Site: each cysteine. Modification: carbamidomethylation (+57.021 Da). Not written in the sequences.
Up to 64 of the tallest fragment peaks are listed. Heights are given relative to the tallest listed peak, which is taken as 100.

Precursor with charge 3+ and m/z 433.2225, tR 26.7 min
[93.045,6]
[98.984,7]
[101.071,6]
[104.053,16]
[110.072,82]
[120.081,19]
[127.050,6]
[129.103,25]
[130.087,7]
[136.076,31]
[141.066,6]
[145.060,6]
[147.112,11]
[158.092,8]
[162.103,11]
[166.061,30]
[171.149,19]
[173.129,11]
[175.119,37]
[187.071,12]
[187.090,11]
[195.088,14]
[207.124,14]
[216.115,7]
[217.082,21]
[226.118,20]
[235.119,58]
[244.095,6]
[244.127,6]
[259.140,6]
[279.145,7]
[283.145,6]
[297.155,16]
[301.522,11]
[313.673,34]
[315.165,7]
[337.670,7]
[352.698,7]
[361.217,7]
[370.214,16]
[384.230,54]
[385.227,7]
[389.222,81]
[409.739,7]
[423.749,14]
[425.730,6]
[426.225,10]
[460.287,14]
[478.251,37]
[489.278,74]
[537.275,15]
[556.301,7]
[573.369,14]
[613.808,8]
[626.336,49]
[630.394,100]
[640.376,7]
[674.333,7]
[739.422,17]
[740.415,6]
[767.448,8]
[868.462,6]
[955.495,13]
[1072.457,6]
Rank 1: AN(+0.98)GVSELHGAVSR, 0.99
Molecular formula: C53H88N18O20; Monoisotopic mass: 1296.6422 Da; Error: +2.6 ppm; Intensity explained: 36%; Backbone bonds with an ion: 10 of 12; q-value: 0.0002; Protein match: glycogen phosphorylase (glgP, A0ABY6IBX1); Observed mass: 1296.646 Da
Fragment assignments: 110.072 = Imm-H; 158.092 = y1-NH3; 175.119 = y1; 187.071 = b2; 244.095 = b3; 313.673 = y6++; 315.165 = int GAVS; 361.217 = y3; 370.214 = y7++; 425.730 = y8-H2O++; 426.225 = y8-NH3++; 478.251 = y9++; 489.278 = y5; 556.301 = y11++; 613.808 = y12++; 626.336 = y6; 739.422 = y7; 868.462 = y8; 955.495 = y9

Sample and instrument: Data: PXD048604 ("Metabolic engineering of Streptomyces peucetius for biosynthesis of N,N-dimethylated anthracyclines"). The material is from Streptomyces peucetius subsp. caesius. The digesting enzyme was trypsin. Spectra were recorded on Q Exactive HF using HCD fragmentation.